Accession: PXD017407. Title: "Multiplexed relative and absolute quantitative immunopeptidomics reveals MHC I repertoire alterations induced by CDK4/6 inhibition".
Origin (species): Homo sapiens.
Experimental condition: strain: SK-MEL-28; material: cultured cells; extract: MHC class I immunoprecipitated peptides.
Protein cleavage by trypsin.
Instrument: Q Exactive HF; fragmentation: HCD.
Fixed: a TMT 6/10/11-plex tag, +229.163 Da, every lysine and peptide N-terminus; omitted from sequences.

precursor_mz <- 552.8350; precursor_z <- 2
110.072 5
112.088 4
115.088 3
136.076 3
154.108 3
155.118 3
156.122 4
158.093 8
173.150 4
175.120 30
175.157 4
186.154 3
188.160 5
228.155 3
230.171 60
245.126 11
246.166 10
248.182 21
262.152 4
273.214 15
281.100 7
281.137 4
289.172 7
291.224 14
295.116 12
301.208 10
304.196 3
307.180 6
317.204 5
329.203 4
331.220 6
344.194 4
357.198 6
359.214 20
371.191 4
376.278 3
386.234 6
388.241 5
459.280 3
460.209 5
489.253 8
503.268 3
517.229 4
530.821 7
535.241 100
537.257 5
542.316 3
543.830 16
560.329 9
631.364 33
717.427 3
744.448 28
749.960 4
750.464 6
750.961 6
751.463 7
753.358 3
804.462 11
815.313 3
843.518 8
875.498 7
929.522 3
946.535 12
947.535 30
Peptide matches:
  ASATALVSR (0.99)
Molecular formula: C44[13C]4H86N13[15N]O15
Error: +4.8 ppm
Matched intensity: 43%
Cleavages seen: 8 of 8
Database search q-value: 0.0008
Protein: Transcriptional repressor p66-alpha (GATAD2A, Q86YP4)
Location: 555-563
Organism: Homo sapiens
Order not fixed by the main ion series: none
Fragment matches:
175.12 y1
262.15 y2
717.43 y7
359.21 y7(2+)
804.46 y8
301.21 b1
388.24 b2
459.28 b3
560.33 b4
631.36 b5
744.45 b6
843.52 b7
158.09 y1-NH3
245.13 y2-NH3
344.19 y3-NH3
542.32 b4-H2O
273.21 a1
543.83 p-H2O(2+)
112.09 imm. R-NH3
230.17 cleaved tag